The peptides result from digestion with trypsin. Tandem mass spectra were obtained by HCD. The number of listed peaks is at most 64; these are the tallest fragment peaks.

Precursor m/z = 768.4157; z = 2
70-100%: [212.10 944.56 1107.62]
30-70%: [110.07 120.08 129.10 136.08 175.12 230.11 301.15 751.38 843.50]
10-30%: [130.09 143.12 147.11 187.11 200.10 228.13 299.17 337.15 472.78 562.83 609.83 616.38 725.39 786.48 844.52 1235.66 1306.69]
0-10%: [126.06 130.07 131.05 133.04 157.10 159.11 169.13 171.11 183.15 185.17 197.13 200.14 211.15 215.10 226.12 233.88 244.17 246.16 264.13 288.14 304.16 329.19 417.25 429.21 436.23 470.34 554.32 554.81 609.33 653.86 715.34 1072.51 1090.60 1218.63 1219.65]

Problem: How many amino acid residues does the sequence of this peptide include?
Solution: 14 residues in total.

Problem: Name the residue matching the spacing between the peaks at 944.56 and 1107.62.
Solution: Observed difference: 163.06. Matching residue: tyrosine (Y). Residue mass: 163.06.

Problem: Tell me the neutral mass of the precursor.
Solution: The value is 1534.817 Da, the product of (m/z − 1.00728) and 2.

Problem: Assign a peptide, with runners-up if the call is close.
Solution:
#1 [+43.0058]-SVAQYTGGIAKLER 99%

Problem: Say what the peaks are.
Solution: b2-H2O 212.10; y9 944.56; y10 1107.62; b3 301.15; y1 175.12; b2 230.11; y8 843.50; immonium Y 136.08; int(AQ) 200.10; y11 1235.66; y5 616.38; y7 786.48; y12 1306.69; int(VAQ) 299.17; y11-NH3²⁺ 609.83; int(VA-CO) 143.12; y9²⁺ 472.78; int(GGI) 228.13; y3 417.25; y2 304.16; int(VA) 171.11; b4 429.21; b1 131.05; int(AK) 200.14; y10²⁺ 554.32; y11-H2O²⁺ 609.33; y10-NH3 1090.60; y12²⁺ 653.86; y11-NH3 1218.63